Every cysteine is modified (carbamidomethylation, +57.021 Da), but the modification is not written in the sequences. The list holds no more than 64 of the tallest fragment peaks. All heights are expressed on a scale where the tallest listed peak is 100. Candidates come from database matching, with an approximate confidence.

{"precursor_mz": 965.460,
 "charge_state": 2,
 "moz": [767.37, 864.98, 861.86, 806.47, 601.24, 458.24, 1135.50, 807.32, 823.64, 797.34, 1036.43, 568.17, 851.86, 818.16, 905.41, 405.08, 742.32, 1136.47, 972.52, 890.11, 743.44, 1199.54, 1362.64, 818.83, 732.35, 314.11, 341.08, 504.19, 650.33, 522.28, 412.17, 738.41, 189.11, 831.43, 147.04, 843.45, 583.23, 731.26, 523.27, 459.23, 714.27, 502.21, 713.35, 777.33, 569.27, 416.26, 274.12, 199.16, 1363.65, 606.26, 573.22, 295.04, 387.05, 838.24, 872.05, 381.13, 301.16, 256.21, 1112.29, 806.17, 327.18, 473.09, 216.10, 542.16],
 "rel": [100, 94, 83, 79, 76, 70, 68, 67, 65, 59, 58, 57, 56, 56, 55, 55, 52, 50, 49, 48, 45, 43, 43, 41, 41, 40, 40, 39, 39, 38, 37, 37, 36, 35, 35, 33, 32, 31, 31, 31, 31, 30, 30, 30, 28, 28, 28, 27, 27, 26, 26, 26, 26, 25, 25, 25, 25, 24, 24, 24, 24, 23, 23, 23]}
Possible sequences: {"MGTDVNIYMVGVQEM(+15.99)VK": 0.99}
Mods: oxidation on M15
Theoretical neutral mass: 1928.9046 Da
Share of listed intensity explained: 22%
Protein's organism: Trichodesmium erythraeum
Precursor neutral mass: 1928.905 Da
Order not fixed by the main ion series: M1-G2, T3-D4, N6-I7, G11-V12, E14-V16
Ions assigned: y7 = 806.47 | y9 = 1036.43 | y8 = 905.41 | b4 = 405.08 | y10 = 1199.54 | b5 = 504.19 | y5 = 650.33 | y4 = 522.28 | b2 = 189.11 | y1 = 147.04 | b7 = 731.26 | b7-NH3 or y12^2+ = 714.27 | b7-H2O = 713.35 | b4-H2O = 387.05

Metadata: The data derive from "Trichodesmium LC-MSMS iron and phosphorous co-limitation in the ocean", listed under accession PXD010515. Biological source: Trichodesmium erythraeum IMS101. Experimental condition: strain: IMS101. Digestion: trypsin. Instrument: Orbitrap Fusion. MS2 resolution: low (0.5 m/z tolerance).